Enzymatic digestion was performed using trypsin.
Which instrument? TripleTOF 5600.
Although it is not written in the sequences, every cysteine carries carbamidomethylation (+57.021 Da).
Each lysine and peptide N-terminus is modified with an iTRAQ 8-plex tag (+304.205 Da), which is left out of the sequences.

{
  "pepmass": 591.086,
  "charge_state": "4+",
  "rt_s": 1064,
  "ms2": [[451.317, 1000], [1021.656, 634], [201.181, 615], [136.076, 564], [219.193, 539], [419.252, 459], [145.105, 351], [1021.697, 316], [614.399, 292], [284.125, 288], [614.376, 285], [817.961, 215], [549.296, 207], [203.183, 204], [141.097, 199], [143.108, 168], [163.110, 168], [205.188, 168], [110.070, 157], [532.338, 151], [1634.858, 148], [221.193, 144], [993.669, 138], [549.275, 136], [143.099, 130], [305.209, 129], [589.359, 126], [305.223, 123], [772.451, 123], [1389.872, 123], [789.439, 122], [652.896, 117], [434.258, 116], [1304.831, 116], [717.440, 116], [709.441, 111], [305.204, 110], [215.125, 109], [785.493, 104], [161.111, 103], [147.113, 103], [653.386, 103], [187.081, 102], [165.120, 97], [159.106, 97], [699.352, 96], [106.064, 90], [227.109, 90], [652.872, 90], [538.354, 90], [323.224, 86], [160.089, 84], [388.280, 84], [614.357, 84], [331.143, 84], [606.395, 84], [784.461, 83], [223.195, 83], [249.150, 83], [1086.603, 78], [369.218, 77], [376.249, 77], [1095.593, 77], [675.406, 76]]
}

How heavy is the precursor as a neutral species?
The m/z less the proton mass (1.00728), all multiplied by 4, is 2360.315 Da.

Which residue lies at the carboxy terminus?
K, lysine.

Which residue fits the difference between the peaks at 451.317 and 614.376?
For a gap of 163.059, the match is tyrosine (Y), with residue mass 163.063.

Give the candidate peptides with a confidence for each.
{"NIGKPEGICGLYK": "99%"}

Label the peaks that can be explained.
{"136.076": "immonium Y", "284.125": "PEG internal", "305.209": "intact tag", "331.143": "GIC internal", "419.252": "b1", "451.317": "y1", "532.338": "b2", "549.296": "y7-NH3 2+", "589.359": "b3", "614.376": "y2", "652.896": "b7 2+", "709.441": "b8 2+", "789.439": "b9 2+", "817.961": "b10 2+", "993.669": "a4", "1021.656": "b4"}

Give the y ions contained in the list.
y1 and y2.